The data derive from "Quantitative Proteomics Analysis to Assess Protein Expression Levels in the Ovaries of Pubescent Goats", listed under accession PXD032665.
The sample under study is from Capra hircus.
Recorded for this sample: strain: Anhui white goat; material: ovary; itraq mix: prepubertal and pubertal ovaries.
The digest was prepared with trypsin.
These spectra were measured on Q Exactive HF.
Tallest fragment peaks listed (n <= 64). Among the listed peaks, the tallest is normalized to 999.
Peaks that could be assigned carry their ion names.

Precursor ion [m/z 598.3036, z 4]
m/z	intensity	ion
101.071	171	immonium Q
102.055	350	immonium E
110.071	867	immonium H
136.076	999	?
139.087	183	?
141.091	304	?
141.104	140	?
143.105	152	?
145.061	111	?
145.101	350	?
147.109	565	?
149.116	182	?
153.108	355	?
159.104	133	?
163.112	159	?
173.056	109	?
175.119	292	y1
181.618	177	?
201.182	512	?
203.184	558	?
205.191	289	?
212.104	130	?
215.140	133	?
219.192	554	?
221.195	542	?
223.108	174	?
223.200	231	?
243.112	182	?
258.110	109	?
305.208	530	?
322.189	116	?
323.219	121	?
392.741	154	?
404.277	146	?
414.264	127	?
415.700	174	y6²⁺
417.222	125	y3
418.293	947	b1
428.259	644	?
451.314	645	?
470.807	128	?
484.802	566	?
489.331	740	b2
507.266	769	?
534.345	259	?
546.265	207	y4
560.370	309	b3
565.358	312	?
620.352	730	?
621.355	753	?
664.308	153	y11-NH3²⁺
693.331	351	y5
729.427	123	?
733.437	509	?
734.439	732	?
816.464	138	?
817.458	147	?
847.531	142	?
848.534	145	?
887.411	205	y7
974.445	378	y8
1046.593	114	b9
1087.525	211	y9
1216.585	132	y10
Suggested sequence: (itraq8)-LAASGDGGLQELSGHFENQR
Reliability: 99%
Calculated monoisotopic mass: 2389.1929 Da
Matched intensity: 27%
Backbone bonds with an ion: 13 of 19
Stretches of unproven order: S4-L9, N18-Q19